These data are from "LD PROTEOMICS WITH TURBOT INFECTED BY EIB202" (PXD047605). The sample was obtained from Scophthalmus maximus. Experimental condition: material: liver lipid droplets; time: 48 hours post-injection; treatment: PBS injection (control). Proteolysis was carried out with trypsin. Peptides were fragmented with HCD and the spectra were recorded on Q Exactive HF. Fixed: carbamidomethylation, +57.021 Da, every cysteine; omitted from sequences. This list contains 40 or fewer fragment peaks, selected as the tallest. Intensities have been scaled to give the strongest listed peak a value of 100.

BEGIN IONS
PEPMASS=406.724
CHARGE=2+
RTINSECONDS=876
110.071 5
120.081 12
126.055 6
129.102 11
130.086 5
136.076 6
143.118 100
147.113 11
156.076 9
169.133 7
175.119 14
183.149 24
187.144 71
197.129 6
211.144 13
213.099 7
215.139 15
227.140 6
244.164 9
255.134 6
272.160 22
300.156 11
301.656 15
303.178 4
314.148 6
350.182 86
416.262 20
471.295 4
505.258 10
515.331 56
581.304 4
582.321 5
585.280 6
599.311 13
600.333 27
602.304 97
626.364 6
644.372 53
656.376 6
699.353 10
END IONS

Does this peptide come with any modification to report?
No, none to report.

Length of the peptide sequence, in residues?
It has 7 residues.

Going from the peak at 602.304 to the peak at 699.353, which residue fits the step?
Between the peaks lies a gap of 97.049, matching proline (P), for which the residue mass is 97.053.

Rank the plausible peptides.
IPPSGWR (confidence 0.85); or something else (confidence 0.15)

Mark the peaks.
175.12 y(1) +R, 602.30 y(5), 301.66 y(5)++, 699.35 y(6) +P, 350.18 y(6)++, 211.14 b(2) +IP, 585.28 y(5)-NH3, 183.15 a(2)